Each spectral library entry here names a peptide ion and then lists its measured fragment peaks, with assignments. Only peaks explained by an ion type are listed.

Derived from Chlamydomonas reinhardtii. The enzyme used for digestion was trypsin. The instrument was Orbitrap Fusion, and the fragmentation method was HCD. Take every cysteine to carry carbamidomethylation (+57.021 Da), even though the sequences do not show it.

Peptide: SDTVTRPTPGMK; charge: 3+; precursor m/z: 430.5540
1) productMz: 129.102 | height: 68 | ann: y1-H2O
2) productMz: 130.086 | height: 53 | ann: y1-NH3
3) productMz: 147.113 | height: 74 | ann: y1
4) productMz: 175.071 | height: 37 | ann: a2
5) productMz: 203.066 | height: 55 | ann: b2
6) productMz: 278.153 | height: 17 | ann: y2
7) productMz: 424.550 | height: 18 | ann: precursor-H2O^3+
8) productMz: 424.886 | height: 19 | ann: precursor-H2O^3+ M+1
9) productMz: 432.227 | height: 44 | ann: y4
10) productMz: 444.242 | height: 72 | ann: y8^2+
11) productMz: 493.776 | height: 31 | ann: y9^2+
12) productMz: 544.299 | height: 100 | ann: y10^2+
13) productMz: 592.807 | height: 23 | ann: y11-H2O^2+
14) productMz: 601.812 | height: 21 | ann: y11^2+
15) productMz: 887.475 | height: 27 | ann: y8
Probability: 0.99